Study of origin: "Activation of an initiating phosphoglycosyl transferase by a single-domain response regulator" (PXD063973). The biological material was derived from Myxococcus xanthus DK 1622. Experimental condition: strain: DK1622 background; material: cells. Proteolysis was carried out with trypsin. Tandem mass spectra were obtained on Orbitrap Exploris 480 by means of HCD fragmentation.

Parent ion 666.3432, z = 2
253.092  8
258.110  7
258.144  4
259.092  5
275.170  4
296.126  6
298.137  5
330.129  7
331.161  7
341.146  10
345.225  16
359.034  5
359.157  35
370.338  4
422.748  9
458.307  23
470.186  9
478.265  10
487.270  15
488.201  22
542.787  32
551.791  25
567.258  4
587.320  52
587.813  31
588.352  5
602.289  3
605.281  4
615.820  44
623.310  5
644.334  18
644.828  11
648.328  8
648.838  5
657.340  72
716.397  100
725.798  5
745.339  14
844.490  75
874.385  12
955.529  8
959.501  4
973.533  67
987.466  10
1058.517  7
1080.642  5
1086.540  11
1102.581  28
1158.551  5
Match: TGAEEKEELVAR - 99%
Chemical formula: C55H94N16O22; Precursor error: -0.8 ppm; Bonds covered: 9 of 11
Fragment ions: 258.110 internal GAE; 258.144 internal EK; 259.092 internal EE; 330.129 internal AEE; 331.161 a4; 341.146 b4-H2O; 345.225 y3; 359.157 b4; 422.748 y7++; 458.307 y4; 470.186 b5-H2O; 478.265 y8-H2O++; 487.270 y8++; 488.201 b5; 542.787 y9-H2O++; 551.791 y9++; 615.820 y11++; 657.340 p-H2O++; 716.397 y6; 745.339 b7; 844.490 y7; 874.385 b8; 955.529 y8-H2O; 973.533 y8; 987.466 b9; 1086.540 b10; 1102.581 y9